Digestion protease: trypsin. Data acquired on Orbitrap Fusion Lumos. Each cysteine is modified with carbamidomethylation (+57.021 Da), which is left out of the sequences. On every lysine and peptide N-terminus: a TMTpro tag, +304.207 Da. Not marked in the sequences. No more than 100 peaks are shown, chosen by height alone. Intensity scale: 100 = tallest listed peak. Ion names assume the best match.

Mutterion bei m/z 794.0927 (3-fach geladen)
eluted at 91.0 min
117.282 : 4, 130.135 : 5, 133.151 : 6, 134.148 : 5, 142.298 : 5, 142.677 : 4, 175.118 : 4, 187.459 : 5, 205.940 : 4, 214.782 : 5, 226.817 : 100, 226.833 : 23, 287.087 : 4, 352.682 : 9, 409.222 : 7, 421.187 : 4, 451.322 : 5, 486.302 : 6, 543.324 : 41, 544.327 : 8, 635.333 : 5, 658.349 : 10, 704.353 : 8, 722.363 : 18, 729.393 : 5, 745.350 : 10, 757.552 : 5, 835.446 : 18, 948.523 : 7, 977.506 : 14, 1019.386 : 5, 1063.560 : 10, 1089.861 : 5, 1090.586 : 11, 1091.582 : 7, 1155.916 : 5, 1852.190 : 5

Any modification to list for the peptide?
Reportable modification: yes; deamidation on N14.

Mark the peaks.
130.135 is tag reporter; 133.151 is tag reporter; 134.148 is tag reporter; 175.118 is y1; 486.302 is y4; 543.324 is y5; 544.327 is y5 iso1; 635.333 is b3; 658.349 is y6; 704.353 is b4-H2O; 722.363 is b4; 729.393 is y7; 835.446 is b5; 948.523 is b6; 977.506 is y9; 1063.560 is b7; 1090.586 is y10; 1091.582 is y10 iso1

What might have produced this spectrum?
DSQSLLDQVITFAN[+0.9840]GPLTR
Certainty: near certain